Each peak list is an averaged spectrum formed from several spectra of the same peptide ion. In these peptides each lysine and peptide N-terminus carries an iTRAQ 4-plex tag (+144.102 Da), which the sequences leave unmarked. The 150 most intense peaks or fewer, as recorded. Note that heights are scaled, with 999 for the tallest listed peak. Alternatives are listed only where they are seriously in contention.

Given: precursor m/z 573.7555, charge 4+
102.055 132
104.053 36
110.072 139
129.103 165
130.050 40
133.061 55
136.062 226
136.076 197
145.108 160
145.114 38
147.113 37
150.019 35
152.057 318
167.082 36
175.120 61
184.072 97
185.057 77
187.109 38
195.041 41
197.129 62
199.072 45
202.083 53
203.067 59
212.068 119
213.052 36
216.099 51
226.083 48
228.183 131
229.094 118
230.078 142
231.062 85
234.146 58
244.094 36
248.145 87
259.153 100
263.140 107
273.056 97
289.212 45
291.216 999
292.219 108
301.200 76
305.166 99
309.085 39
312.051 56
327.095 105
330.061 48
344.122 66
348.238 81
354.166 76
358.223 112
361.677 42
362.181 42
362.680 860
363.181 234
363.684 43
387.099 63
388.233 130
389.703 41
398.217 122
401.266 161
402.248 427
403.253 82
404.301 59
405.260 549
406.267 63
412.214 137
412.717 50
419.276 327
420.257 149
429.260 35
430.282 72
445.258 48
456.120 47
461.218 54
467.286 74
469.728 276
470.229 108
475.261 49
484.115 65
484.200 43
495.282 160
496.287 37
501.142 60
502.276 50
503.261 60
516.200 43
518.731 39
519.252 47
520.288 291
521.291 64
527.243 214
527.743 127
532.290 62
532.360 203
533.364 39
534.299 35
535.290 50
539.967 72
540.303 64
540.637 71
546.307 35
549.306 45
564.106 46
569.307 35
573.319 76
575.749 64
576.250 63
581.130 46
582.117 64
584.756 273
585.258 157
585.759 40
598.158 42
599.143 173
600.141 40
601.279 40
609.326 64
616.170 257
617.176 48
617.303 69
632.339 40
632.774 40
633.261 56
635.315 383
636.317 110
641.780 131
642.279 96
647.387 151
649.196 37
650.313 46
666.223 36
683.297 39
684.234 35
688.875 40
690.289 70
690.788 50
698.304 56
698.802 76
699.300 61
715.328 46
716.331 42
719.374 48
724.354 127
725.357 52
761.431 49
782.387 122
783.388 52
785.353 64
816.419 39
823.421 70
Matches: {"NVHNDVDDDNNNFDDNK": "very high"}
Modifications: only the fixed ones
Formula: C87[13C]6H138N28[15N]2O38
Calculated monoisotopic mass: 2290.9930 Da
Matched intensity: 53%
Backbone bonds with an ion: 16 of 16
Order not shown by the fragments: none
Identified fragments: y1 at 291.216 | b5++ at 362.680 | y2 at 405.260 | y4 at 635.315 | y3 at 520.288 | b7++ at 469.728 | b9++ at 584.756 | b5++ M+1 at 363.181 | b8++ at 527.243 | b3 at 495.282 | intact tag at 145.108 | b9++ M+1 at 585.258 | internal ND at 230.078 | imm. H at 110.072 | b6++ at 412.214 | b10++ at 641.780 | y2-NH3 at 388.233 | b5 at 724.354 | b8++ M+1 at 527.743 | y5 at 782.387 | internal NN at 229.094 | b2 at 358.223 | y4 M+1 at 636.317 | b7++ M+1 at 470.229 | y1 M+1 at 292.219 | b1 at 259.153 | b4++ at 305.166 | b10++ M+1 at 642.279 | b3++ at 248.145 | internal DD at 231.062 | b5-NH3++ at 354.166 | b11++ at 698.802 | a3 at 467.286 | b11-NH3++ at 690.289 | b6 at 823.421 | y4-H2O at 617.303 | internal DNN at 344.122 | b4 at 609.326 | b9-H2O++ at 575.749 | y3 M+1 at 521.291 | b9-H2O++ M+1 at 576.250 | y2 M+1 at 406.267 | b11++ M+1 at 699.300 | y3-NH3 at 503.261 | internal DD-CO at 203.067 | b10-NH3++ at 633.261 | b7-NH3++ at 461.218 | internal ND-CO at 202.083 | y5 M+1 at 783.388 | b5 M+1 at 725.357 | y3-H2O at 502.276 | b6++ M+1 at 412.717 | b11-NH3++ M+1 at 690.788 | b5++ M+2 at 363.684 | b9++ M+2 at 585.759 | b10-H2O++ at 632.774 | b8-NH3++ at 518.731 | b3 M+1 at 496.287

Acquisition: Derived from Plasmodium falciparum. Fragmentation: HCD.